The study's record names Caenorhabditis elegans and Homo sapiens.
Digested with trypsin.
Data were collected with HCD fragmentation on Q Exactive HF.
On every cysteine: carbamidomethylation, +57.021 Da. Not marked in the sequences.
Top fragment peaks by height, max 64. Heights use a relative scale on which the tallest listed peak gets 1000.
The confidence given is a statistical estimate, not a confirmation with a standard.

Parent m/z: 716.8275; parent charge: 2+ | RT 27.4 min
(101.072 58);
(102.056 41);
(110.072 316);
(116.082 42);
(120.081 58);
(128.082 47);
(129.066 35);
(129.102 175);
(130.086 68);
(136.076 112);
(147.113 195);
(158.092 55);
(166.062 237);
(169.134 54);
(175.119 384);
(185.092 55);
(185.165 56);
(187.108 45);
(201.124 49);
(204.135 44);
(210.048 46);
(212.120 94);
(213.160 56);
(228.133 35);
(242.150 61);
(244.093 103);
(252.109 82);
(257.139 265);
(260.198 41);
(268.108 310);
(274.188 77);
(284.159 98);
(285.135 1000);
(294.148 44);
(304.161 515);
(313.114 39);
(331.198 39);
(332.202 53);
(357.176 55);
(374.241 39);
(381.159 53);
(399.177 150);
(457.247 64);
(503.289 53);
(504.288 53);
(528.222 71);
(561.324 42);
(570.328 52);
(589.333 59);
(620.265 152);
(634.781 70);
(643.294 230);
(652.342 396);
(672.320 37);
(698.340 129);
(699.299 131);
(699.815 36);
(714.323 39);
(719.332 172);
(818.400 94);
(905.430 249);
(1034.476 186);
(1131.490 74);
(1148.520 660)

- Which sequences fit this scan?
  1) FHNESVVSNDER (99%)

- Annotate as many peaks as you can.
  y1 (175.119); y2 (304.161); y5 (620.265); y6 (719.332); y7 (818.400); y8 (905.430); y9 (1034.476); y10 (1148.520); y11++ (643.294); b2 (285.135); b3 (399.177); b4 (528.222); b6 (714.323); y1-NH3 (158.092); y10-NH3 (1131.490); y11-NH3++ (634.781); a2 (257.139); internal SV (187.108); internal NE (244.093); internal HN (252.109); imm(E) (102.056); imm(H) (110.072); imm(F) (120.081)

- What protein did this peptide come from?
  Amino acid transporter (aat-9, Q9NA91, Caenorhabditis elegans), residues 508 to 519.

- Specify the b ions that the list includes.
  b2, b3, b4 and b6.